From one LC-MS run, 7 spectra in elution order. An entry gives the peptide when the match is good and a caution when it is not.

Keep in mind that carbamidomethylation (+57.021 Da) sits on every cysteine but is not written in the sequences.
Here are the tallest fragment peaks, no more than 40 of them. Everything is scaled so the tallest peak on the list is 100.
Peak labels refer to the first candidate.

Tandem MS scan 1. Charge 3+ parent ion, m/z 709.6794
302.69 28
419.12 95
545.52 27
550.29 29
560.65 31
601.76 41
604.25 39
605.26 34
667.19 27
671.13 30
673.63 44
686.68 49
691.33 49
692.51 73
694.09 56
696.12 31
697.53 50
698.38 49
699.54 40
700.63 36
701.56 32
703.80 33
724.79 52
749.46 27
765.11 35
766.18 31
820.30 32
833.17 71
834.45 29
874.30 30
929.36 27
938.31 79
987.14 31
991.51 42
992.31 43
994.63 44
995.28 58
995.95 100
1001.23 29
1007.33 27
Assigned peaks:
419.12 → y3
938.31 → y16(2+)
833.17 → y7
995.28 → y17(2+)
694.09 → b6
604.25 → y5
765.11 → b7
703.80 → precursor-18(3+)
560.65 → y9(2+)
874.30 → y15(2+)
1001.23 → y8-18
302.69 → y5(2+)
929.36 → y16-18(2+)
1007.33 → b9
545.52 → b10-18(2+)
Suggested sequence: HNEELAALETWNN[Deamidated]GKPFR
How sure: high
Could also be: HNEELAALETWN[Deamidated]NGKPFR (very low)
Localization is not certain.
Modified residues: deamidation on N13; Precursor mass error: -0.8 ppm; Bond coverage: 9 of 17; Order taken from the database: E4-A6, L8-E9, T10-W11, N12-N13, G14-K15, P16-R18

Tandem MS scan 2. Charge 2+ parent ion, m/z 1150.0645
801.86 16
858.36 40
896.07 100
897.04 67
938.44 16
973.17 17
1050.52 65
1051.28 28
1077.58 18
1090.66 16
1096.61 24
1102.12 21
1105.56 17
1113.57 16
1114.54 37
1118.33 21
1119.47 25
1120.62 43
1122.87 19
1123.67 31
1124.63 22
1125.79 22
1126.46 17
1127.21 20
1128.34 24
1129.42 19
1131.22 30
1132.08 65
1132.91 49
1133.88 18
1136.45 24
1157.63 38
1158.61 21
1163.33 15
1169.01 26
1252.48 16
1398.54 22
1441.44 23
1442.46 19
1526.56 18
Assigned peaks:
1050.52 → y18(2+)
858.36 → y8
1114.54 → y19(2+)
1119.47 → y10-17
1136.45 → y10
1441.44 → b12
1398.54 → y12
1442.46 → b12+i
1526.56 → y13
973.17 → y9
1163.33 → b10
Suggested sequence: AKPAEYLQFDYDGLDQNLAK
How sure: high
Could also be: nothing close
Modified residues: none; Precursor mass error: -1.0 ppm; Bond coverage: 7 of 19; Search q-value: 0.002; Order taken from the database: P3-L7, F9-D10, G13-K20

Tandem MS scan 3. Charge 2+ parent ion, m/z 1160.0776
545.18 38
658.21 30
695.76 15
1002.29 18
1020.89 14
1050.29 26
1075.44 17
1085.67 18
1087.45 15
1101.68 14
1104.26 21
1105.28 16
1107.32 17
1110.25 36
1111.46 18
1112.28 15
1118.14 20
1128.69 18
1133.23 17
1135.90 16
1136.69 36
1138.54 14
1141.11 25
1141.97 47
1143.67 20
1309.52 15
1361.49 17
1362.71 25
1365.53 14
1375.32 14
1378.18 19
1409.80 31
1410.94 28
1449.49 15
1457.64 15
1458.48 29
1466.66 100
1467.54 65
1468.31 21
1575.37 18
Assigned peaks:
1002.29 → y19(2+)
1361.49 → y13
Suggested sequence: IMADVNVDVESAEIDTEGLVAK via the M+1 peak
How sure: low
Could also be: SLPTPEETVMEEAIRM[Oxidation]TRGR (very low)
More than one sequence is compatible with the scan.

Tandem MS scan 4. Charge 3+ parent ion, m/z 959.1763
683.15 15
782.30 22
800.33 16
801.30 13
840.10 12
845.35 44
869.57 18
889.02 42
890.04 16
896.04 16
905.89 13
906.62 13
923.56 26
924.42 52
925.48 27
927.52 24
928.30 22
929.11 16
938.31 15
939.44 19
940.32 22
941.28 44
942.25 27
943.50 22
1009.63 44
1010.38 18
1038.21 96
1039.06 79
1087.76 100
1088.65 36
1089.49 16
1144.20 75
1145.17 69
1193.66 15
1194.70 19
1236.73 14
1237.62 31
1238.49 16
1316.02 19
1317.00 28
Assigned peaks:
1087.76 → y21(2+)
1038.21 → y20(2+)
1144.20 → y22(2+)
924.42 → y17(2+)
845.35 → y15(2+)
1009.63 → y19(2+)
889.02 → y16(2+)
1237.62 → y24(2+)
800.33 → b8
1193.66 → y23(2+)
Suggested sequence: GWGTSVIVGVAASGEEISTRPFQLVTGR via the M+1 peak
How sure: high
Could also be: nothing close
Modified residues: none; Bond coverage: 9 of 27; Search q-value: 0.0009; Order taken from the database: G1-T4, V10-A11, G14-R28

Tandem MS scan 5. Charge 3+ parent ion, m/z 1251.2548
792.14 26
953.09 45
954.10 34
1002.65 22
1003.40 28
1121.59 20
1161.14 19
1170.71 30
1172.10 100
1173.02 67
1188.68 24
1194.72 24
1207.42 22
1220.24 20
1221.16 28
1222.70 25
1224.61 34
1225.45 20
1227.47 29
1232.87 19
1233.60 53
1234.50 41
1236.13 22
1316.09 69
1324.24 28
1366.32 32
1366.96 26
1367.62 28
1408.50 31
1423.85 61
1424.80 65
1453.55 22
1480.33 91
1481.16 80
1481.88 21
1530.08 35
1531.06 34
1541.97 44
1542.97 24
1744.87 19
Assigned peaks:
1172.10 → y21(2+)
1480.33 → y27(2+)
1316.09 → y24(2+)
1423.85 → y26(2+)
953.09 → y17(2+)
1541.97 → b28(2+)
1530.08 → y28(2+)
1366.32 → y25(2+)
1408.50 → b13
792.14 → b7
1002.65 → y18(2+)
1121.59 → b10
1744.87 → y32(2+)
Suggested sequence: DM[Oxidation]DSDLVLDTDGDPLEVGSEYYIHAAMLPQVIGR via the M+1 peak
How sure: high
Could also be: nothing close
Modified residues: oxidation on M2; Bond coverage: 10 of 33; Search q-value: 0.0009; Order taken from the database: D1-M2, D3-L6, D11-D13, P14-E16, G18-L28, P29-R34

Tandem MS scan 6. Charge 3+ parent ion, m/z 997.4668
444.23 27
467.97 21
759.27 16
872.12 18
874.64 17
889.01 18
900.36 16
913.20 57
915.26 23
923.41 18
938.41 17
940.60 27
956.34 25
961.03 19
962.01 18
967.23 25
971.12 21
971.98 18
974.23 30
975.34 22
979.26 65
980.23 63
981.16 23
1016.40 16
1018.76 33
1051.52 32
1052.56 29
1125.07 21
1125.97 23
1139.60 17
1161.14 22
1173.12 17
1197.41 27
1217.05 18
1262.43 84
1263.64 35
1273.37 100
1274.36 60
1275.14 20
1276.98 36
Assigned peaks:
1273.37 → y25(2+)
979.26 → b20-18(2+)
1051.52 → y20(2+)
444.23 → y4
1125.07 → y21(2+)
1173.12 → b24(2+)
1139.60 → b13-18
1016.40 → y10
759.27 → y7
Suggested sequence: TASGEPGAAFPGNPFDFSAMSGLLSDPSIK + a sodium ion in place of a proton (+21.982 Da) (site open)
How sure: low
Could also be: nothing close

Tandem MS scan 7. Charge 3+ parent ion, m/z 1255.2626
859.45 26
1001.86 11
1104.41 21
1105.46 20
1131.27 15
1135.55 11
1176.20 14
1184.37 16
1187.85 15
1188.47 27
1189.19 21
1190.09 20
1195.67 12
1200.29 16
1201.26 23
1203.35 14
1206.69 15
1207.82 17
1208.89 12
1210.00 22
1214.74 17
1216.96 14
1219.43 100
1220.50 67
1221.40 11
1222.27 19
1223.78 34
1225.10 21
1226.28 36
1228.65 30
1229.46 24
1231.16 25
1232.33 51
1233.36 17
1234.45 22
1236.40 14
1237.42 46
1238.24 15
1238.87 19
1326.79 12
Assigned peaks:
859.45 → y18(2+)
1187.85 → b22(2+)
Suggested sequence: NYPDPQALSDALTDLFDGLNNVAVDPN[Deamidated]GGGFAAGQTK
How sure: low
Could also be: NYPDPQALSDALTDLFDGLNN[Deamidated]VAVDPNGGGFAAGQTK (very low); NYPDPQALSDALTDLFDGLN[Deamidated]NVAVDPNGGGFAAGQTK (very low)
Localization is not certain.

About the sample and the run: Enzyme used for proteolysis: trypsin. Method used for fragmentation: CID. Fragment tolerance: 0.5 m/z.